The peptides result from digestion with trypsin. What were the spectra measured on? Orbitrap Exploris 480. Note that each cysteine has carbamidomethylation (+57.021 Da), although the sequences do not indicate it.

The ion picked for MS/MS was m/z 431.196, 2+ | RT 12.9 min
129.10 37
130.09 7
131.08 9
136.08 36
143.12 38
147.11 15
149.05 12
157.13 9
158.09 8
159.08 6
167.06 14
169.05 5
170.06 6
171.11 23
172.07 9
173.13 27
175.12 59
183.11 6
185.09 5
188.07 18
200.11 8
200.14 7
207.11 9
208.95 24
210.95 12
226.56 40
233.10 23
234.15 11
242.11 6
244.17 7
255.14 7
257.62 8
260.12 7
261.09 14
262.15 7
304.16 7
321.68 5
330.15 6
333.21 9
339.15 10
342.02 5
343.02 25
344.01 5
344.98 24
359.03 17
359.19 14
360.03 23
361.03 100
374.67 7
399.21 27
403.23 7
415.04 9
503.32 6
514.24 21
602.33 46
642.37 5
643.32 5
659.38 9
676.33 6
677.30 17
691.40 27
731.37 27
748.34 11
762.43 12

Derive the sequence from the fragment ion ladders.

The precursor at m/z 431.196, charge 2+, has a neutral mass of 860.377 Da.

y ladder from the C-terminus, baseline water + proton = 19.018:
y1 175.12: +156.10 = R
y2 262.15: +87.03 = S
y3 399.21: +137.06 = H
y4 514.24: +115.03 = D
y5 677.30: +163.06 = Y
y6 748.34: +71.04 = A
Last y ion to whole peptide (MH+): 113.04 = A with the terminal +42.01

The assignment is [Acetyl]-AAYDHSR, and calculation gives its mass as 860.378 Da.

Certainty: very strong
Peak assignments:
m/z 136.08: Imm-Y
m/z 158.09: y1-NH3
m/z 175.12: y1
m/z 185.09: b2
m/z 257.62: y4^2
m/z 262.15: y2
m/z 339.15: y5^2
m/z 374.67: y6^2
m/z 399.21: y3
m/z 514.24: y4
m/z 677.30: y5
m/z 748.34: y6
Probably co-isolated: VASTAVVSK [z=2] - y1 147.11, b2 171.11, y2 234.15, y3 333.21, b4 359.19, y5 503.32, y7 691.40